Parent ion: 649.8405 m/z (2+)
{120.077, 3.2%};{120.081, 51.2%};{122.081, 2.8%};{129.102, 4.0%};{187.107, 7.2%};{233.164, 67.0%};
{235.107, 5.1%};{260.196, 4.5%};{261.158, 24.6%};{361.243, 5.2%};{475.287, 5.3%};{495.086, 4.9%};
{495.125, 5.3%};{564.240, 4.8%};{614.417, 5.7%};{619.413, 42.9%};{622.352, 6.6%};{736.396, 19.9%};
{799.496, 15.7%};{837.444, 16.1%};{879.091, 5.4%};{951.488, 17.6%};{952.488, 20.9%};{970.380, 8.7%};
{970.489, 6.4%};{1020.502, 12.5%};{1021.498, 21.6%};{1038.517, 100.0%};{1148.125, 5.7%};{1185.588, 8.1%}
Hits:
- LFSNTNFNTLK - high
Modified residues: none
Elemental formula: C59H91N15O18
Calculated monoisotopic mass: 1297.6667 Da
Precursor error: -0.2 ppm
Cleavages seen: 9 of 10
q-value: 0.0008
Protein: Acetyl-CoA synthetase (SS50377_17557, K7R1J6)
Location: 287-297
Species: Spironucleus salmonicida
Stretches of unproven order: L10-K11
Fragment matches: 260.196: y2, 361.243: y3, 475.287: y4, 622.352: y5, 736.396: y6, 837.444: y7, 951.488: y8, 1038.517: y9, 1185.588: y10, 261.158: b2, 129.102: y1-H2O, 1020.502: y9-H2O, 1021.498: y9-NH3, 233.164: a2, 235.107: FS internal, 120.081: immonium F, 952.488: y8+i

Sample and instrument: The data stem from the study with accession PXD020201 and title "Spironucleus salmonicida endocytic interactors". This one is from Spironucleus salmonicida. Recorded for this sample: extract: native anti-HA co-immunoprecipitation eluate. Proteins were proteolysed with trypsin. Analysis was carried out on Orbitrap Fusion Lumos.